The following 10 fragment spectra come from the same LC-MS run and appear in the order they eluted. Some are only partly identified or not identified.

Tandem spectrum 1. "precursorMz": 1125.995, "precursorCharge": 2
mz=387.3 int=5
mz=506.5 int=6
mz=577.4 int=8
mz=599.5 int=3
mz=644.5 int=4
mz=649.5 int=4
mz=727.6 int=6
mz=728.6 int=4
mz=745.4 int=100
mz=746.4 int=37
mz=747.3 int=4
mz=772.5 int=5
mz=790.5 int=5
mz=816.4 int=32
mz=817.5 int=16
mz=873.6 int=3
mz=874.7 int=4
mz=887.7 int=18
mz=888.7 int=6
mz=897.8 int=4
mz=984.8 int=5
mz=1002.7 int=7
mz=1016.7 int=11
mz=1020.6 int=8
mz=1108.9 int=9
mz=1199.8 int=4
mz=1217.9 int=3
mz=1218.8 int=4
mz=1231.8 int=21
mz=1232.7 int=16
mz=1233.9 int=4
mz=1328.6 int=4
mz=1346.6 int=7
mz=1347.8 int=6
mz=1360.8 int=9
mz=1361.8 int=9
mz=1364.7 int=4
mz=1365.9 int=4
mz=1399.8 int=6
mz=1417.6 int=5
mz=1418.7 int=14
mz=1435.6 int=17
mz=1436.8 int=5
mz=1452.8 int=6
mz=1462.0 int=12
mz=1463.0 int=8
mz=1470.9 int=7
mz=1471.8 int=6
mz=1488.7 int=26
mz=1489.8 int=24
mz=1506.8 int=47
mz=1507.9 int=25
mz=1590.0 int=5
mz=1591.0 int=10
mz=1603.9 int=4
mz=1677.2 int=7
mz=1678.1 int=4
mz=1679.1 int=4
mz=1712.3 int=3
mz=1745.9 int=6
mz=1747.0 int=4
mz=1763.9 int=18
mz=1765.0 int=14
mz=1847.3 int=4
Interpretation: ETGAESSGATESQEAAPAATEEK (confidence 0.99)
Modified residues: none | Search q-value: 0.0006 | Stretches of unproven order: E1-E5, G8-A9, S12-Q13, T20-K23
Annotation:
m/z 387.3: y3-H2O
m/z 506.5: y4
m/z 577.4: y5
m/z 644.5: b7-H2O
m/z 727.6: y7-H2O
m/z 745.4: y7
m/z 746.4: y7 iso1
m/z 772.5: b9-H2O
m/z 790.5: b9
m/z 816.4: y8
m/z 817.5: y8 iso1
m/z 887.7: y9
m/z 888.7: y9 iso1
m/z 1002.7: b11-H2O
m/z 1016.7: y10
m/z 1020.6: b11
m/z 1218.8: b13-NH3
m/z 1231.8: y12
m/z 1232.7: y12 iso1
m/z 1346.6: b14-H2O
m/z 1360.8: y13
m/z 1361.8: y13 iso1
m/z 1364.7: b14
m/z 1417.6: b15-H2O
m/z 1418.7: b15-NH3
m/z 1435.6: b15
m/z 1436.8: b15 iso1
m/z 1462.0: y14
m/z 1463.0: y14 iso1
m/z 1488.7: b16-H2O
m/z 1506.8: b16
m/z 1507.9: b16 iso1
m/z 1590.0: y16
m/z 1603.9: b17
m/z 1763.9: y18
m/z 1765.0: y18 iso1

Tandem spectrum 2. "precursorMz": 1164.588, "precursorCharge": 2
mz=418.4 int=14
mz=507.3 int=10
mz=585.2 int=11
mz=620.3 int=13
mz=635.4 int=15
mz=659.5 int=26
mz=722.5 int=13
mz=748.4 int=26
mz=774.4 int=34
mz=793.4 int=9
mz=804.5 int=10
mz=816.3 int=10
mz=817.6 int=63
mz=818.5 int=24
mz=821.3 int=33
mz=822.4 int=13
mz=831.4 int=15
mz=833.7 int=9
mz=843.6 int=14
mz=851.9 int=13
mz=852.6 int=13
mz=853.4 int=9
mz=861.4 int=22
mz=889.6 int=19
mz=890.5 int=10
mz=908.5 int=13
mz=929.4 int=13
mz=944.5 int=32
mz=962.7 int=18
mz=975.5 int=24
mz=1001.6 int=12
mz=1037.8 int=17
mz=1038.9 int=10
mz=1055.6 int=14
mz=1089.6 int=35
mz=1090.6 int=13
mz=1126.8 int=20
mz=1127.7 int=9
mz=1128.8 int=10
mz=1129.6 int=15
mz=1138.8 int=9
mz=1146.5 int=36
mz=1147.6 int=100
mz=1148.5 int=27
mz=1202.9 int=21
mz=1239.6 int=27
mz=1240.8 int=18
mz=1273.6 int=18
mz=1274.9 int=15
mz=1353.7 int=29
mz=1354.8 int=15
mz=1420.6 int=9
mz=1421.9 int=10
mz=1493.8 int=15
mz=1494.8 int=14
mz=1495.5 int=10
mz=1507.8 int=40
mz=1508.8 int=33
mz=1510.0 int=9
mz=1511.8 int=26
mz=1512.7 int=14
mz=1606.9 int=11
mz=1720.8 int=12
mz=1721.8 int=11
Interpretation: INQDHNVSFALNGTPTSTGGLGK (confidence 0.99)
Modified residues: none | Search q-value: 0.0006 | Stretches of unproven order: I1-D4, G13-T14, P15-K23
Annotation:
m/z 722.5: b6
m/z 793.4: a7
m/z 817.6: y9
m/z 818.5: y9 iso1
m/z 821.3: b7
m/z 822.4: b7 iso1
m/z 908.5: b8
m/z 929.4: y19²⁺
m/z 975.5: y11
m/z 1055.6: b9
m/z 1089.6: y12
m/z 1090.6: y12 iso1
m/z 1126.8: b10
m/z 1127.7: b10 iso1
m/z 1239.6: b11
m/z 1240.8: b11 iso1
m/z 1273.6: y14
m/z 1353.7: b12
m/z 1354.8: b12 iso1
m/z 1420.6: y15
m/z 1493.8: b14-H2O
m/z 1507.8: y16
m/z 1508.8: y16 iso1
m/z 1511.8: b14
m/z 1512.7: b14 iso1
m/z 1606.9: y17
m/z 1720.8: y18
m/z 1721.8: y18 iso1

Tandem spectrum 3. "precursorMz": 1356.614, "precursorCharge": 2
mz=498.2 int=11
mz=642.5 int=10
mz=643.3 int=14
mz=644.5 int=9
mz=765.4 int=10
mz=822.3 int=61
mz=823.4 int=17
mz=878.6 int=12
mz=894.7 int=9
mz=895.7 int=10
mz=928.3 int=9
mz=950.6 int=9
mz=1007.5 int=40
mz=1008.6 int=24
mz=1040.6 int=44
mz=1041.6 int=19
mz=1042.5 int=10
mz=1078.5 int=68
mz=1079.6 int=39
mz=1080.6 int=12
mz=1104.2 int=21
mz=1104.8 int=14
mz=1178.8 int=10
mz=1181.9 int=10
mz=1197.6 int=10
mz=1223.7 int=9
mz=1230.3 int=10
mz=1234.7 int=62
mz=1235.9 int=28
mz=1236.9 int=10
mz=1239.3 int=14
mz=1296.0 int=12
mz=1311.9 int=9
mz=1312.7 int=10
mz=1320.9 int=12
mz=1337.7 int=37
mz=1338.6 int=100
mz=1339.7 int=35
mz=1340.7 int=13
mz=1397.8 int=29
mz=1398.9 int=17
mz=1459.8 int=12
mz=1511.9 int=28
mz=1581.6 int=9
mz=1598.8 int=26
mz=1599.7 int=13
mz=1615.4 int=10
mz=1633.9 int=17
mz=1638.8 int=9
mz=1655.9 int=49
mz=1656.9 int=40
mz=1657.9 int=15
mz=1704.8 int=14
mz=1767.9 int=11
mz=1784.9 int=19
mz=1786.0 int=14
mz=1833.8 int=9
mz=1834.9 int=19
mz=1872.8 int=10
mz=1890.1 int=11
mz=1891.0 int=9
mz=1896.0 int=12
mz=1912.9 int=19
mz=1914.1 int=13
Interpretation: AYGGGVFFQEGSNYGVAGQGPAVHDAR with an M+1 precursor (confidence 0.90)
Modified residues: none | Stretches of unproven order: G3-V6, G15-V16, P21-V23, H24-R27
Annotation:
m/z 498.2: y4
m/z 765.4: y7
m/z 822.3: y8
m/z 823.4: y8 iso1
m/z 950.6: y9
m/z 1007.5: y10
m/z 1008.6: y10 iso1
m/z 1078.5: y11
m/z 1079.6: y11 iso1
m/z 1104.2: y21²⁺
m/z 1234.7: y13
m/z 1239.3: y25²⁺
m/z 1320.9: y26²⁺
m/z 1397.8: y14
m/z 1398.9: y14 iso1
m/z 1459.8: b14-H2O
m/z 1511.9: y15
m/z 1598.8: y16
m/z 1599.7: y16 iso1
m/z 1633.9: b16
m/z 1638.8: y17-NH3
m/z 1655.9: y17
m/z 1656.9: y17 iso1
m/z 1704.8: b17
m/z 1767.9: y18-NH3
m/z 1784.9: y18
m/z 1786.0: y18 iso1
m/z 1872.8: b19-NH3
m/z 1912.9: y19

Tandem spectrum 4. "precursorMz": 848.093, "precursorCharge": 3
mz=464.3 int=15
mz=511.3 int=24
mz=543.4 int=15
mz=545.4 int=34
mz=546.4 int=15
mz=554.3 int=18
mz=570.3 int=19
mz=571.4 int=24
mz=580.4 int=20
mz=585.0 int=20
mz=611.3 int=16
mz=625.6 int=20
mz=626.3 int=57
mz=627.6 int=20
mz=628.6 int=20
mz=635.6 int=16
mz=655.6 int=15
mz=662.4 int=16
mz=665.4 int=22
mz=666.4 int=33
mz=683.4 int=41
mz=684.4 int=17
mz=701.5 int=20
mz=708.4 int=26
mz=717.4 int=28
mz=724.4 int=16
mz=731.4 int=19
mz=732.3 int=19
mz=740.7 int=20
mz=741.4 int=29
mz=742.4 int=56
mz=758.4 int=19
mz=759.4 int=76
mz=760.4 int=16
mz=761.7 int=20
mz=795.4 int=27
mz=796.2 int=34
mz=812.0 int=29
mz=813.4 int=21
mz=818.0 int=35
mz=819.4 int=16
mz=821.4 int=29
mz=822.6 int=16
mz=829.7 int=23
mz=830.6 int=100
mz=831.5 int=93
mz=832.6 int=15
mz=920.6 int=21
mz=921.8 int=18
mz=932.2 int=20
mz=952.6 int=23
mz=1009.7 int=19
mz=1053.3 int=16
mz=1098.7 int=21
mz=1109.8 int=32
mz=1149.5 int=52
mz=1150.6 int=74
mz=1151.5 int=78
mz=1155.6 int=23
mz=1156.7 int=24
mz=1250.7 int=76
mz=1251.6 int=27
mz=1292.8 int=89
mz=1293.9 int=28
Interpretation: LQPQLQIVDEGAPSGGPSSDMFLR (confidence 0.90)
Modified residues: none | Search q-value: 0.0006 | Stretches of unproven order: L1-Q2, P3-L5, D9-A12, P13-G16, P17-R24
Annotation:
m/z 580.4: b5
m/z 626.3: y12²⁺
m/z 708.4: b6
m/z 796.2: b16²⁺
m/z 812.0: y16²⁺
m/z 821.4: b7
m/z 822.6: b7 iso1
m/z 920.6: b8
m/z 952.6: y8
m/z 1151.5: y22²⁺
m/z 1250.7: y12
m/z 1251.6: y12 iso1
m/z 1292.8: b12
m/z 1293.9: b12 iso1

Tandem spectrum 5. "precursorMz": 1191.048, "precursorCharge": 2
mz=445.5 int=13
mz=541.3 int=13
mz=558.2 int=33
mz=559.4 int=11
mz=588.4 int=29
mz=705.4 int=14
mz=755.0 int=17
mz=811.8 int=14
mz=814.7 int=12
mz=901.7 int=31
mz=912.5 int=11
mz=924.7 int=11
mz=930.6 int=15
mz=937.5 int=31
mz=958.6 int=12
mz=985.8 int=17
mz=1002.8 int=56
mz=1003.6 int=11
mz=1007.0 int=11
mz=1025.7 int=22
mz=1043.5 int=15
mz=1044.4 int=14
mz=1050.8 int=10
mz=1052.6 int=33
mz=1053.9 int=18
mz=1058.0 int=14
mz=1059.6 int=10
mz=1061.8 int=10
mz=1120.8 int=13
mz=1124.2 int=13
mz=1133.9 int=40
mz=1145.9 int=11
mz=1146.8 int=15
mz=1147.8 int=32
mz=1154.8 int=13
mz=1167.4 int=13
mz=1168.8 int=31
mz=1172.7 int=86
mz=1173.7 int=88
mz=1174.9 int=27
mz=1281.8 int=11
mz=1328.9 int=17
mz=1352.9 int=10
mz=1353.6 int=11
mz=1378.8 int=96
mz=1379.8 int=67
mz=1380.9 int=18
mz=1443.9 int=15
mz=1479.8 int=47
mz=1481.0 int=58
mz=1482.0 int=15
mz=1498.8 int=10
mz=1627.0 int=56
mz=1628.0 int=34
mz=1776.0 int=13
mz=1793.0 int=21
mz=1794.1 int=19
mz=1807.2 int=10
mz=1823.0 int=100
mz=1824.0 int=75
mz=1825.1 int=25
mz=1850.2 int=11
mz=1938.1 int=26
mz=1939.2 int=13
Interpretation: DAQKDPVFTPN[+0.9840]DDAYDWLAAK (confidence 0.50); alternatively DAQKDPVFTPNDDAYDWLAAK with an M+1 precursor (confidence 0.20); alternatively DAQ[+0.9840]KDPVFTPNDDAYDWLAAK (confidence 0.15)
Annotation (first sequence):
m/z 541.3: b5-NH3
m/z 558.2: b5
m/z 559.4: b5 iso1
m/z 588.4: y5
m/z 814.7: y14²⁺
m/z 901.7: b8
m/z 912.5: y16²⁺
m/z 937.5: y8
m/z 1002.8: b9
m/z 1003.6: b9 iso1
m/z 1052.6: y9
m/z 1133.9: y20²⁺
m/z 1379.8: y12
m/z 1380.9: y12 iso1
m/z 1481.0: y13
m/z 1482.0: y13 iso1
m/z 1498.8: b14-NH3
m/z 1824.0: y16
m/z 1825.1: y16 iso1

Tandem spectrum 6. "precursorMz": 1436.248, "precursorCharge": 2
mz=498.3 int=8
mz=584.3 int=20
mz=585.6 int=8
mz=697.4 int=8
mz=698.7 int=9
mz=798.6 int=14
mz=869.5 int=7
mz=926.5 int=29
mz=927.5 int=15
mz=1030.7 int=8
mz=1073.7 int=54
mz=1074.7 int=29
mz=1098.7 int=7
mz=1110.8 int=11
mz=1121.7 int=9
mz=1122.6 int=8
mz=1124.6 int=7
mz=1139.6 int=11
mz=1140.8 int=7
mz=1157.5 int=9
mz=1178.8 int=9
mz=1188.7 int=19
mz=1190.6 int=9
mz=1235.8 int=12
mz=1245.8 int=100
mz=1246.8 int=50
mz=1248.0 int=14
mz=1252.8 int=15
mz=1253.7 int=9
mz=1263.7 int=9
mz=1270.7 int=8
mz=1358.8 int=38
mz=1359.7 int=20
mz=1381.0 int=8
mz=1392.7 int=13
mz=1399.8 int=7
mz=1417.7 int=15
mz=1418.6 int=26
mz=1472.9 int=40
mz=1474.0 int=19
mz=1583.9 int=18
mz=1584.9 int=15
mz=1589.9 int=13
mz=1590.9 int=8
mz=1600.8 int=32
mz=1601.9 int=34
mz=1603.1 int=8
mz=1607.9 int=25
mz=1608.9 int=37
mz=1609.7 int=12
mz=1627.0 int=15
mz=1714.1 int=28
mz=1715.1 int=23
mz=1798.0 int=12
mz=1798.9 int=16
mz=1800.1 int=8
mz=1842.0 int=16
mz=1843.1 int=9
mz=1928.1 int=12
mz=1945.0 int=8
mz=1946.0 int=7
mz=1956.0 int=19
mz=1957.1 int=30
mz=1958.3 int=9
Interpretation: EEGTVITGQNQLQ[+0.9840]NLGDFGATLGGPILK (confidence 0.75); alternatively EEGTVITGQNQLQN[+0.9840]LGDFGATLGGPILK (confidence 0.15); alternatively EEGTVITGQNQLQNLGDFGATLGGPILK with an M+1 precursor (confidence 0.10)
Annotation (first sequence):
m/z 498.3: b5-H2O
m/z 584.3: y6
m/z 697.4: y7
m/z 798.6: y8
m/z 869.5: y9
m/z 926.5: y10
m/z 927.5: y10 iso1
m/z 1073.7: y11
m/z 1074.7: y11 iso1
m/z 1139.6: b11-H2O
m/z 1140.8: b11-H2O iso1
m/z 1157.5: b11
m/z 1178.8: y23²⁺
m/z 1188.7: y12
m/z 1245.8: y13
m/z 1246.8: y13 iso1
m/z 1252.8: b12-H2O
m/z 1253.7: b12-H2O iso1
m/z 1270.7: b12
m/z 1358.8: y14
m/z 1359.7: y14 iso1
m/z 1399.8: b13
m/z 1472.9: y15
m/z 1474.0: y15 iso1
m/z 1583.9: y16-H2O
m/z 1584.9: y16-H2O iso1
m/z 1601.9: y16
m/z 1603.1: y16 iso1
m/z 1608.9: b15-H2O
m/z 1609.7: b15-H2O iso1
m/z 1627.0: b15
m/z 1798.9: b17
m/z 1800.1: b17 iso1
m/z 1843.1: y18
m/z 1957.1: y19

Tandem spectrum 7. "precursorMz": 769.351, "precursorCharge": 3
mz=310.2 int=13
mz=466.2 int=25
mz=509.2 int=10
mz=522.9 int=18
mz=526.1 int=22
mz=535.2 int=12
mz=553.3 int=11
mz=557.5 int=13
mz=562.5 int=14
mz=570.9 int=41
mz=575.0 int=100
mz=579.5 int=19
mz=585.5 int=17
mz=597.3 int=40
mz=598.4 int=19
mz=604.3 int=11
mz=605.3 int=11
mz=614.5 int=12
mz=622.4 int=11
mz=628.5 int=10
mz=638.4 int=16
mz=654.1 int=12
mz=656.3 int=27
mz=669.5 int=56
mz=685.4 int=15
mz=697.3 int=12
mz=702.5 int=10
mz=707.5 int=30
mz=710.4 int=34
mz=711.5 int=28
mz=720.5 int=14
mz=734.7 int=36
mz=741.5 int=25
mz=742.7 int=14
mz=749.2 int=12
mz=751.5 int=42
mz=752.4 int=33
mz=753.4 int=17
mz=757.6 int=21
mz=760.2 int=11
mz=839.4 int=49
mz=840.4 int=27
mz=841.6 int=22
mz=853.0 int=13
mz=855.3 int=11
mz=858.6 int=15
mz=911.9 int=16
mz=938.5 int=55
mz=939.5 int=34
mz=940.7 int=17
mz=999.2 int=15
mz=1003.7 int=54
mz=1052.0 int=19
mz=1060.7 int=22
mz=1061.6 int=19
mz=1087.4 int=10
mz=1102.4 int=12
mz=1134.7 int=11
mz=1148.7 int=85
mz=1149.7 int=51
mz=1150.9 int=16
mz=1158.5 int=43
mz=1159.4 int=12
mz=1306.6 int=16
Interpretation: DANGDEC[+57.0215]TTTAPLVELMGVYK + a sodium ion in place of a proton (+21.982 Da) (site open) (confidence 0.90)
Annotation:
m/z 310.2: y2
m/z 466.2: y4
m/z 535.2: b10-H2O²⁺
m/z 570.9: b11-H2O²⁺
m/z 575.0: y10²⁺
m/z 597.3: y5
m/z 598.4: y5 iso1
m/z 628.5: b12²⁺
m/z 702.5: y13-H2O²⁺
m/z 710.4: y6
m/z 734.7: b14²⁺
m/z 839.4: y7
m/z 840.4: y7 iso1
m/z 855.3: b16²⁺
m/z 911.9: b17-H2O²⁺
m/z 938.5: y8
m/z 939.5: y8 iso1
m/z 999.2: b19²⁺
m/z 1003.7: y18²⁺
m/z 1060.7: y19²⁺
m/z 1087.4: b10
m/z 1148.7: y10
m/z 1149.7: y10 iso1
m/z 1158.5: b11
m/z 1159.4: b11 iso1

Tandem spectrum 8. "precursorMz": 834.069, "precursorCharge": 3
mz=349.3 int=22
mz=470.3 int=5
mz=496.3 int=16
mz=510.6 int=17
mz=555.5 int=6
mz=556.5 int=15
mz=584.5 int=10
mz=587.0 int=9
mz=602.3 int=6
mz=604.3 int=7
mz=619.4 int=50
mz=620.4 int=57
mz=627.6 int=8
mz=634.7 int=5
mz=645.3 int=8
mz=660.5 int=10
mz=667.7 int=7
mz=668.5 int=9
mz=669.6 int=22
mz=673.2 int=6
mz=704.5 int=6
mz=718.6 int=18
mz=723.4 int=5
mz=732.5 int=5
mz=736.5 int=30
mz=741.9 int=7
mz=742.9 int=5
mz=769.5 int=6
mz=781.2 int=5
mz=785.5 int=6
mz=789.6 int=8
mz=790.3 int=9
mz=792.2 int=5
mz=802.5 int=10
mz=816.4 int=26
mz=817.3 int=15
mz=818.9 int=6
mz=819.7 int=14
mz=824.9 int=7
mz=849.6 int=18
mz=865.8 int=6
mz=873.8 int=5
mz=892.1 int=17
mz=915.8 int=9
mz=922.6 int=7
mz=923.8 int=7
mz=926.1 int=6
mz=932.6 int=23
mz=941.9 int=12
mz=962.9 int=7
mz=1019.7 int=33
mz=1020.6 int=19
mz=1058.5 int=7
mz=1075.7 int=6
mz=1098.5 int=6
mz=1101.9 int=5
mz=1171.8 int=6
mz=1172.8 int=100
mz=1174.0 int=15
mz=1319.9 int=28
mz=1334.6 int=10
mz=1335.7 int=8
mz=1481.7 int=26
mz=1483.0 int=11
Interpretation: GQAELGGMENAFEFPGFVPAYIR (confidence 0.90)
Modified residues: none | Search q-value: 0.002 | Stretches of unproven order: G1-G6, G7-A11, F12-E13, G16-F17, P19-R23
Annotation:
m/z 510.6: y9²⁺
m/z 556.5: b6
m/z 619.4: y5
m/z 718.6: y6
m/z 732.5: b14-H2O²⁺
m/z 790.3: b15²⁺
m/z 892.1: b17²⁺
m/z 922.6: y8
m/z 932.6: b18-H2O²⁺
m/z 941.9: b18²⁺
m/z 1019.7: y9
m/z 1020.6: y9 iso1
m/z 1058.5: b11
m/z 1334.6: b13
m/z 1335.7: b13 iso1
m/z 1481.7: b14

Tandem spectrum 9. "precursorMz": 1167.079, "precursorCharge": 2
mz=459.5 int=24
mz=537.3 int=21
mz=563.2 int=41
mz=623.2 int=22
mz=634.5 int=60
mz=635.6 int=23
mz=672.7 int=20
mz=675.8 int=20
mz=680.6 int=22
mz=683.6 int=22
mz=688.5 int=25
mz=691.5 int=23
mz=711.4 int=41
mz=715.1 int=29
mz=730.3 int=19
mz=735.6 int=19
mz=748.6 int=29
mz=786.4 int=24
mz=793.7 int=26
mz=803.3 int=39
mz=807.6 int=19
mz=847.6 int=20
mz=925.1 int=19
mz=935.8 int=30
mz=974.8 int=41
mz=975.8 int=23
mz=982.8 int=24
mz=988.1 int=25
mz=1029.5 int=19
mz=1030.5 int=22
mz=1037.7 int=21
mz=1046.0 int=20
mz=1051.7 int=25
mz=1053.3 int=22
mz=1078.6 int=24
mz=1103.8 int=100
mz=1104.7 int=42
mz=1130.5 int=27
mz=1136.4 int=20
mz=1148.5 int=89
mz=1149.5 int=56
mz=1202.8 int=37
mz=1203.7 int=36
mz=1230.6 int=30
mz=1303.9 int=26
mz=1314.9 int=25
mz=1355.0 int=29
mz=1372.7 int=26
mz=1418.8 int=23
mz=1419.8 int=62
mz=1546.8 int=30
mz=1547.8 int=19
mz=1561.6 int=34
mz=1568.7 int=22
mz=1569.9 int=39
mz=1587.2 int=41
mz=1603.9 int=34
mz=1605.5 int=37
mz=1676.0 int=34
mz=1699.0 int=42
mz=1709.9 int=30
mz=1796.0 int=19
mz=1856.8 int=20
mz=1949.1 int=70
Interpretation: EALASADQ[+0.9840]GADTVEQVIASTLSR (confidence 0.35); alternatively EALASADQGADTVEQ[+0.9840]VIASTLSR (confidence 0.35); alternatively something unlisted (confidence 0.30)
Annotation (first sequence):
m/z 459.5: y4-NH3
m/z 563.2: y5
m/z 634.5: y6
m/z 635.6: y6 iso1
m/z 974.8: y9
m/z 975.8: y9 iso1
m/z 1030.5: b11
m/z 1103.8: y10
m/z 1104.7: y10 iso1
m/z 1202.8: y11
m/z 1230.6: b13
m/z 1303.9: y12
m/z 1418.8: y13
m/z 1546.8: y15
m/z 1547.8: y15 iso1
m/z 1568.7: b16-H2O
m/z 1676.0: y16
m/z 1949.1: y19

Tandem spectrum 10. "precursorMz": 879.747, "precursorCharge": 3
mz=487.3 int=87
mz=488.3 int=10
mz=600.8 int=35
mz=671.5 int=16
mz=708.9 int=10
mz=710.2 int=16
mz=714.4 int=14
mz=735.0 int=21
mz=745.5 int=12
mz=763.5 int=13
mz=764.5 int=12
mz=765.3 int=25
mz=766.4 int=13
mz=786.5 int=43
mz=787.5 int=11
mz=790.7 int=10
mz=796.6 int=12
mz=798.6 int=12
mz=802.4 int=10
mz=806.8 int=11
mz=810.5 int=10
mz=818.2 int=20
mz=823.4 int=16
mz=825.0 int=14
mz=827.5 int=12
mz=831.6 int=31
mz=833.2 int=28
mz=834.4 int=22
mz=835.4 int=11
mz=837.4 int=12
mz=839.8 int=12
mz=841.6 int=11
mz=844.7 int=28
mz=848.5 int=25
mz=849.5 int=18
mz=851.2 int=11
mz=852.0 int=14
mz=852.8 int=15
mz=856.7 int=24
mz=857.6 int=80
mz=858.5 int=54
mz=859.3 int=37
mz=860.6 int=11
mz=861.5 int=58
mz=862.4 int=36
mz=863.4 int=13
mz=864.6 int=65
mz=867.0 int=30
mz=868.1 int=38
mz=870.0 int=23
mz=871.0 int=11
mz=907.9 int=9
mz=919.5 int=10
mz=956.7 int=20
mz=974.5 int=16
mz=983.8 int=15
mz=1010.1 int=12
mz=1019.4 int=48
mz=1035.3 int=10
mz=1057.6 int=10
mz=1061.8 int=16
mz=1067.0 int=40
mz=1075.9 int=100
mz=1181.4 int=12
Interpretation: VDDEGN[+0.9840]TIKDETDFTVADAIPGSAR (confidence 0.65); alternatively something unlisted (confidence 0.35)
Annotation:
m/z 487.3: y5
m/z 488.3: y5 iso1
m/z 671.5: y7
m/z 714.4: b7-H2O
m/z 786.5: y8
m/z 787.5: y8 iso1
m/z 827.5: b8-H2O
m/z 833.2: y16²⁺
m/z 841.6: b15²⁺
m/z 857.6: y9
m/z 858.5: y9 iso1
m/z 956.7: y10
m/z 1019.4: b19²⁺
m/z 1057.6: y11
m/z 1061.8: y20²⁺
m/z 1075.9: b20²⁺

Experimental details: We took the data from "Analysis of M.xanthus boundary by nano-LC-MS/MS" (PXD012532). Derived from Myxococcus xanthus DK 1622. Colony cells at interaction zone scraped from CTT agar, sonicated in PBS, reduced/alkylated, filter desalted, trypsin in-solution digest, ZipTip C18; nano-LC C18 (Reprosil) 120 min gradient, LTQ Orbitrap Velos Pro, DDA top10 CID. Sample conditions: strain: DK1622; material: colony cells from interaction zone; medium: CTT agar (1.5%); pairing: wild type with wild type (non-boundary); genotype: wild type. The digestion used trypsin. Mass spectrometer: LTQ Orbitrap Velos. Fragmentation method: CID. MS2 resolution: low (0.5 m/z tolerance).